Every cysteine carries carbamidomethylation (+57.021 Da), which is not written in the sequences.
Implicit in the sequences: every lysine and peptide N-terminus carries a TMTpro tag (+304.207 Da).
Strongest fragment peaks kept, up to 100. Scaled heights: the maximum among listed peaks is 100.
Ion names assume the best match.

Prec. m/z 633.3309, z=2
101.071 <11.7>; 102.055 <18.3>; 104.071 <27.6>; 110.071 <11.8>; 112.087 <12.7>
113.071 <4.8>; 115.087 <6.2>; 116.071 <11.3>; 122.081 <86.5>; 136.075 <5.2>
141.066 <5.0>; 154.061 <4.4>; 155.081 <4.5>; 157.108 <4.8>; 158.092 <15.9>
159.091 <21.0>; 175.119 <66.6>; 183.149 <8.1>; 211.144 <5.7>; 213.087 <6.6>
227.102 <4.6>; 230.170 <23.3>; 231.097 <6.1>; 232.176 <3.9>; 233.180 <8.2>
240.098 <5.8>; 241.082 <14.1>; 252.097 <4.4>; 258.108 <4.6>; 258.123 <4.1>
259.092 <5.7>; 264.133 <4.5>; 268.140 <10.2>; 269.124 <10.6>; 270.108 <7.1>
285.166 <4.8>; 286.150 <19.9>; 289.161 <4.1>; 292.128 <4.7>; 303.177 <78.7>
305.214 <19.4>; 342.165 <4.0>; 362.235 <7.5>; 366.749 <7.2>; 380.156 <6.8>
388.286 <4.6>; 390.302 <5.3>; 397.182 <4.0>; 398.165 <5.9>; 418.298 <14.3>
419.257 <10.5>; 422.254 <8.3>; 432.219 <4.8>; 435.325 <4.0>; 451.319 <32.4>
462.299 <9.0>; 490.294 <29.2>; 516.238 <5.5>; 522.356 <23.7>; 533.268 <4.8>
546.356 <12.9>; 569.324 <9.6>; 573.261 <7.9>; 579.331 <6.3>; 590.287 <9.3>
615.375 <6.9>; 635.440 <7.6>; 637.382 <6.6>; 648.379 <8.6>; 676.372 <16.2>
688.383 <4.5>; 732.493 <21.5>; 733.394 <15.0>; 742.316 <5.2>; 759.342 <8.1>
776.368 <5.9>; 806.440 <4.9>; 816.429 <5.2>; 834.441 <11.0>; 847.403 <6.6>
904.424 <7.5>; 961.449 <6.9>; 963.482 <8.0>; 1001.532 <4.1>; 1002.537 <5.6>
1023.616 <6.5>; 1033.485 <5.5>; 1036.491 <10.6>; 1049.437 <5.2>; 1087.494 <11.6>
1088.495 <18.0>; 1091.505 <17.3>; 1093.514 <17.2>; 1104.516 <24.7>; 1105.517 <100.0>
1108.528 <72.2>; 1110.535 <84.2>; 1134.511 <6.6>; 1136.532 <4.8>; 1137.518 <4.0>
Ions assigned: 101.071 = Imm-Q, 102.055 = Imm-E, 112.087 = Imm-R-17, 157.108 = y1-18, 158.092 = y1-17, 159.091 = Imm-W, 175.119 = y1, 285.166 = y2-18, 286.150 = y2-17, 303.177 = y2, 305.214 = intact tag, 362.235 = b1, 419.257 = b2, 432.219 = y3, 462.299 = a3, 490.294 = b3, 516.238 = y4-17, 533.268 = y4, 573.261 = y5-17, 590.287 = y5, 648.379 = a4, 676.372 = b4, 733.394 = b5, 759.342 = y6-17, 776.368 = y6, 806.440 = a6, 816.429 = b6-18, 834.441 = b6, 847.403 = y7, 904.424 = y8, 963.482 = b7
Peptide call: GGAWGTEQR
Probability: 99%
Also possible: -
Elemental formula: C48[13C]7H85N15[15N]2O17
Theoretical neutral mass: 1264.6485 Da
Organism: Homo sapiens
Measured neutral mass: 1264.647 Da
Termini: one end was not made by the enzyme
Order taken from the database: none

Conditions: Sample from Homo sapiens. Proteins were cut into peptides with trypsin. The spectra come from Q Exactive, and fragmentation was by HCD.